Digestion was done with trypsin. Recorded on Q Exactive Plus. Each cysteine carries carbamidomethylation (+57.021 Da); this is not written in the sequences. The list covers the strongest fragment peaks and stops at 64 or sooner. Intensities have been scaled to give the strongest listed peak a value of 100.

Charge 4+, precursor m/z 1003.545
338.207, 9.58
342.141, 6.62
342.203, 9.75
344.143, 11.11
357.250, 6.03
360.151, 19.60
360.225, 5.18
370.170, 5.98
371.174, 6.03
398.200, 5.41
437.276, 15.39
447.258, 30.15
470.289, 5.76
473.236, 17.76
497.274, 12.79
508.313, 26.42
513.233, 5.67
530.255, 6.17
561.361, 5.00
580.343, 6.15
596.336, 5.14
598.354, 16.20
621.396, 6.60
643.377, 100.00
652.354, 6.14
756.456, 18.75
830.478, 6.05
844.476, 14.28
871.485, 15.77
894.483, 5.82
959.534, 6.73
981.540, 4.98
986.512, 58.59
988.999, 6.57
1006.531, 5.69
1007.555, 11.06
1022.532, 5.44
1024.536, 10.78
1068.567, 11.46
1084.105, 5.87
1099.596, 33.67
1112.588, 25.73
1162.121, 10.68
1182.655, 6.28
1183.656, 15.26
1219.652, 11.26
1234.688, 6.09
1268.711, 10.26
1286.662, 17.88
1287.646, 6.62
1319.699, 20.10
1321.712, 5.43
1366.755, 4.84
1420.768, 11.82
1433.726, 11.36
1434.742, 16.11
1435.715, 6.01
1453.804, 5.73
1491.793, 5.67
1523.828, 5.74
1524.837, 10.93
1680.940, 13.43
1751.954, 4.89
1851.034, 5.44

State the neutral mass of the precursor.
4010.151 Da, calculated as (m/z − 1.00728) × 4.

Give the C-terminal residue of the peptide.
Lysine [K].

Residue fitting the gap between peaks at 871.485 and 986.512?
The gap comes to 115.027. The residue that fits is aspartate (D), residue mass 115.027.

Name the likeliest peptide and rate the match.
EVLKQPQNSPLSVAQQVALIYTGINGYLDDLPVSNVK
Reliability: 99%
Next best: none in contention

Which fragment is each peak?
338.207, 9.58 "n/a"
342.141, 6.62 "n/a"
342.203, 9.75 "b(3)"
344.143, 11.11 "LDD internal"
357.250, 6.03 "n/a"
360.151, 19.60 "n/a"
360.225, 5.18 "y(3)"
370.170, 5.98 "n/a"
371.174, 6.03 "n/a"
398.200, 5.41 "PVSN internal"
437.276, 15.39 "n/a"
447.258, 30.15 "y(4)"
470.289, 5.76 "b(4)"
473.236, 17.76 "n/a"
497.274, 12.79 "PVSNV internal"
508.313, 26.42 "n/a"
513.233, 5.67 "n/a"
530.255, 6.17 "n/a"
561.361, 5.00 "n/a"
580.343, 6.15 "b(5)-H2O"
596.336, 5.14 "PLSVAQ internal"
598.354, 16.20 "b(5)"
621.396, 6.60 "n/a"
643.377, 100.00 "y(6)"
652.354, 6.14 "b(12)-H2O^2+"
756.456, 18.75 "y(7)"
830.478, 6.05 "n/a"
844.476, 14.28 "n/a"
871.485, 15.77 "y(8)"
894.483, 5.82 "n/a"
959.534, 6.73 "b(18)^2+"
981.540, 4.98 "n/a"
986.512, 58.59 "y(9)"
988.999, 6.57 "n/a"
1006.531, 5.69 "b(9)-H2O"
1007.555, 11.06 "b(19)-NH3^2+"
1022.532, 5.44 "n/a"
1024.536, 10.78 "b(9)"
1068.567, 11.46 "n/a"
1084.105, 5.87 "n/a"
1099.596, 33.67 "y(10)"
1112.588, 25.73 "n/a"
1162.121, 10.68 "n/a"
1182.655, 6.28 "n/a"
1183.656, 15.26 "n/a"
1219.652, 11.26 "n/a"
1234.688, 6.09 "b(11)"
1268.711, 10.26 "n/a"
1286.662, 17.88 "n/a"
1287.646, 6.62 "n/a"
1319.699, 20.10 "y(12)"
1321.712, 5.43 "b(12)"
1366.755, 4.84 "b(26)-NH3^2+"
1420.768, 11.82 "b(13)"
1433.726, 11.36 "y(13)"
1434.742, 16.11 "n/a"
1435.715, 6.01 "n/a"
1453.804, 5.73 "n/a"
1491.793, 5.67 "b(14)"
1523.828, 5.74 "n/a"
1524.837, 10.93 "n/a"
1680.940, 13.43 "n/a"
1751.954, 4.89 "n/a"
1851.034, 5.44 "n/a"

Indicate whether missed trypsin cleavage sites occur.
1 (after K4).

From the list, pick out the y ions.
y3, y4, y6, y7, y8, y9, y10, y12 and y13.